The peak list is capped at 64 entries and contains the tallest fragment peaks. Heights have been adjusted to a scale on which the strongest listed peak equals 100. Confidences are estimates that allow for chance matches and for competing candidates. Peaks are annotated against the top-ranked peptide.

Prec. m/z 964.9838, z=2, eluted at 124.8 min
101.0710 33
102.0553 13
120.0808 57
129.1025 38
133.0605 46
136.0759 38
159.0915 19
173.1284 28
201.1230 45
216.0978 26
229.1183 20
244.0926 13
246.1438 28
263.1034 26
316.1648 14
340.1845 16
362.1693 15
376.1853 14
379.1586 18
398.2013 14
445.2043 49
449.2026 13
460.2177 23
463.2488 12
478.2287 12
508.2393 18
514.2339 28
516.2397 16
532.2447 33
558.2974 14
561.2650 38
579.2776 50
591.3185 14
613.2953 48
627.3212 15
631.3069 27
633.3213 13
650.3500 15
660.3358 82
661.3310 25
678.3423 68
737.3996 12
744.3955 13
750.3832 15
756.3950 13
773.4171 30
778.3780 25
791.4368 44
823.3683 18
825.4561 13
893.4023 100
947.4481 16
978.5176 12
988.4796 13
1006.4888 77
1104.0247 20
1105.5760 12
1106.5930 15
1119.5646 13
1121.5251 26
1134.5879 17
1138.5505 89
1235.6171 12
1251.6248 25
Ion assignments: [(133.0605, "y1"), (246.1438, "y2"), (508.2393, "y4"), (823.3683, "y7"), (1138.5505, "y10"), (1251.6248, "y11"), (201.1230, "b2"), (579.2776, "b5"), (678.3423, "b6"), (791.4368, "b7"), (1106.5930, "b10"), (1235.6171, "b11"), (229.1183, "y2-NH3"), (1121.5251, "y10-NH3"), (398.2013, "b4-H2O"), (561.2650, "b5-H2O"), (660.3358, "b6-H2O"), (773.4171, "b7-H2O"), (173.1284, "a2"), (650.3500, "a6"), (216.0978, "internal SQ"), (263.1034, "internal FD"), (316.1648, "internal PAF"), (362.1693, "internal VFD"), (376.1853, "internal FDL"), (379.1586, "internal SQY"), (445.2043, "internal PAFE"), (449.2026, "internal SVFD"), (478.2287, "internal SQYV"), (631.3069, "internal PAFESV"), (101.0710, "Imm-Q"), (102.0553, "Imm-E"), (120.0808, "Imm-F"), (136.0759, "Imm-Y")]
Matches:
* SLSQYVLPAFESVFDLN: 0.99
Modified residues: none
Chemical formula: C90H133N19O28
Calculated monoisotopic mass: 1927.9567 Da
Precursor mass error: -1.9 ppm
Share of listed intensity explained: 60%
Bonds covered: 9 of 16
Measured neutral mass: 1927.953 Da
Cleavage: one end was not made by the enzyme
Stretches of unproven order: S1-L2, S3-Y5, P8-F10, S12-V13, F14-D15

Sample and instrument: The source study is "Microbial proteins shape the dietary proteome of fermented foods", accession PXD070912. Conditions of this sample: material: tempeh; extract: SDS lysate, S-Trap tryptic peptides. Proteins were subjected to digestion with trypsin. Measured on Orbitrap Exploris 480 (HCD).